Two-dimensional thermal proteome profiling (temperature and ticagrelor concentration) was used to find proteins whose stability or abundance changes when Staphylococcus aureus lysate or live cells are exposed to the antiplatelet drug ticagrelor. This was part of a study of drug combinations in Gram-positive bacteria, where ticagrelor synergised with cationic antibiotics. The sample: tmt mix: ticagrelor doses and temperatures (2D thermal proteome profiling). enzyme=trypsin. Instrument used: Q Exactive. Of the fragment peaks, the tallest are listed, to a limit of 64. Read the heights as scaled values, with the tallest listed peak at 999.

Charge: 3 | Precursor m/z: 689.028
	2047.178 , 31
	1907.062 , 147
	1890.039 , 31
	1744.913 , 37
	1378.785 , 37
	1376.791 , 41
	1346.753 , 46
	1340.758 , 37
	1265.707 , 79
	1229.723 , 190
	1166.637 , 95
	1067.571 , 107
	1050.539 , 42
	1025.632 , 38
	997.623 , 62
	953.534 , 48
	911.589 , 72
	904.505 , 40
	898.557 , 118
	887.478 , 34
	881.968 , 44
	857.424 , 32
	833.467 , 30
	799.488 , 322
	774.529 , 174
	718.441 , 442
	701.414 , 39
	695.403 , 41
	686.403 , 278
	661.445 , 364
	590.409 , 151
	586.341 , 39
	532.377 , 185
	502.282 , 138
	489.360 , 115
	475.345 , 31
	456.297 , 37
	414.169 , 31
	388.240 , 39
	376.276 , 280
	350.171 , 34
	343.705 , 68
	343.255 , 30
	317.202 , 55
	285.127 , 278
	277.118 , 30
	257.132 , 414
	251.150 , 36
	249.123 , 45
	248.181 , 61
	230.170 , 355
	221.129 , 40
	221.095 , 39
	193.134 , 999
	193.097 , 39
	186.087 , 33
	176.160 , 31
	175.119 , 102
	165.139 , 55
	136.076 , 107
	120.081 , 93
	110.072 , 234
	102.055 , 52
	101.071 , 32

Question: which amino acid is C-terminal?
Lysine, i.e. K.

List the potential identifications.
1. (+42.01)-M(+15.99)LEFEQGFNHLATLK(+229.16)	0.99

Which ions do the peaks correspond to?
imm(Q) (101.071) | imm(E) (102.055) | imm(H) (110.072) | imm(F) (120.081) | intact tag (230.170) | b2-H2O+ (285.127) | y1+ (376.276) | b3-H2O+ (414.169) | y6++ (456.297) | y2+ (489.360) | y3+ (590.409) | y4+ (661.445) | y5+ (774.529) | y13++ (881.968) | y6+ (911.589) | y7+ (1025.632) | y9+ (1229.723) | y10-NH3+ (1340.758) | y13-H2O+ (1744.913)

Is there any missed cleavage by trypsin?
No site was missed.

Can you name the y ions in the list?
y1, y2, y3, y4, y5, y6, y7, y9 and y13.

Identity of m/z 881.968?
The peak at m/z 881.968 is the ion y13++, which here means the last 13 residues (EFEQGFNHLATLK), charge 2+.

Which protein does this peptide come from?
Cell division protein FtsZ (ftsZ, P0A031), residues 1 to 15; number of other genes with the same peptide: 1.